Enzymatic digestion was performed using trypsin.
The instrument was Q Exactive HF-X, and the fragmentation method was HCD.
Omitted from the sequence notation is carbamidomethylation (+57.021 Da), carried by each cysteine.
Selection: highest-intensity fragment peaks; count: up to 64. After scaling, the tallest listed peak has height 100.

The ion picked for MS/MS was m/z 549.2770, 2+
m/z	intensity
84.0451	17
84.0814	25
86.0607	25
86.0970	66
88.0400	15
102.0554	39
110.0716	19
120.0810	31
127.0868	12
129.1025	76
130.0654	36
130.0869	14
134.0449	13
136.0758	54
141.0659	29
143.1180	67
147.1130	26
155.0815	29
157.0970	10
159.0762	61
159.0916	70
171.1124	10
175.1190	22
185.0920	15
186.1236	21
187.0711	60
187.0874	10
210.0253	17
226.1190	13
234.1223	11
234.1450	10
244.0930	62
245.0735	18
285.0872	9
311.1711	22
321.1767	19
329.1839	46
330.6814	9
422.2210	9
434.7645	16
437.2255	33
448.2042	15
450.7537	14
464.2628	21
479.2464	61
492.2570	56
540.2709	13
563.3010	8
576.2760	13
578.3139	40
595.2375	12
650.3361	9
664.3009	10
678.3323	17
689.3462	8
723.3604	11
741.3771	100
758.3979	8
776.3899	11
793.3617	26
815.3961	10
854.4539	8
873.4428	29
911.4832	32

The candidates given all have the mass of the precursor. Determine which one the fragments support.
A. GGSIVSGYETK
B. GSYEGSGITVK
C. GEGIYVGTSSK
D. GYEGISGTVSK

C, which is GEGIYVGTSSK. b and y ion matches: 3 for A, 1 for B, 11 for C and 4 for D.

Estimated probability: 0.99
Fragment ions: [(84.0451, "E-H2O immonium"), (84.0814, "K-NH3 immonium"), (86.0970, "L/I immonium"), (102.0554, "E immonium"), (129.1025, "y1-H2O"), (130.0869, "y1-NH3"), (136.0758, "Y immonium"), (147.1130, "y1"), (159.0762, "a2"), (187.0711, "b2"), (234.1450, "y2"), (244.0930, "b3"), (321.1767, "y3"), (422.2210, "y4"), (479.2464, "y5"), (540.2709, "precursor-H2O++"), (578.3139, "y6"), (723.3604, "y7-H2O"), (741.3771, "y7"), (854.4539, "y8"), (911.4832, "y9")]